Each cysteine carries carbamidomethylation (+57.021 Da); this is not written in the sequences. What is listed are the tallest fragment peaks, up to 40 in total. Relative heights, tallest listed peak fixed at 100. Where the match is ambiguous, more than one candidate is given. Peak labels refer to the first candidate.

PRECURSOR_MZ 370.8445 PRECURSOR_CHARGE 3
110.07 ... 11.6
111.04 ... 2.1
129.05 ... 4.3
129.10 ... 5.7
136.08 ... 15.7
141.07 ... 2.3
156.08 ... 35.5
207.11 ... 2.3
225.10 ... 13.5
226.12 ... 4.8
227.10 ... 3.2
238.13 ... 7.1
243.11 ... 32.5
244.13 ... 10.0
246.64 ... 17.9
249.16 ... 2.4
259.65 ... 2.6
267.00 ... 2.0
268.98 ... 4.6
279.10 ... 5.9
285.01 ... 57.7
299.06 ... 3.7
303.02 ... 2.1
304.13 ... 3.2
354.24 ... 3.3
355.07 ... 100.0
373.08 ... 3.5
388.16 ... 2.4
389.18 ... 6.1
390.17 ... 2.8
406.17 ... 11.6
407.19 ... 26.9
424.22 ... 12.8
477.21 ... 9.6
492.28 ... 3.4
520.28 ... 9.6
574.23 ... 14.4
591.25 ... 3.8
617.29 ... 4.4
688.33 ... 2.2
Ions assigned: imm H (110.07), imm Y (136.08), y1 (156.08), y2-H2O (225.10), b2-H2O (226.12), b2-NH3 (227.10), y2 (243.11), b2 (244.13), y3-H2O (388.16), b3-H2O (389.18), b3-NH3 (390.17), y3 (406.17), b3 (407.19), y4 (477.21), a4 (492.28), b4 (520.28), y5-NH3 (574.23), y5 (591.25), b5-NH3 (617.29), b6-NH3 (688.33)
Ranking:
  KDYINAYSH (high)
Elemental formula: C50H71N13O16 | Monoisotopic mass: 1109.5142 Da | Observed mass: 1109.512 Da | Residues the ladder does not order: K1-D2

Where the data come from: organism=Homo sapiens. Ion dissociation was performed by HCD.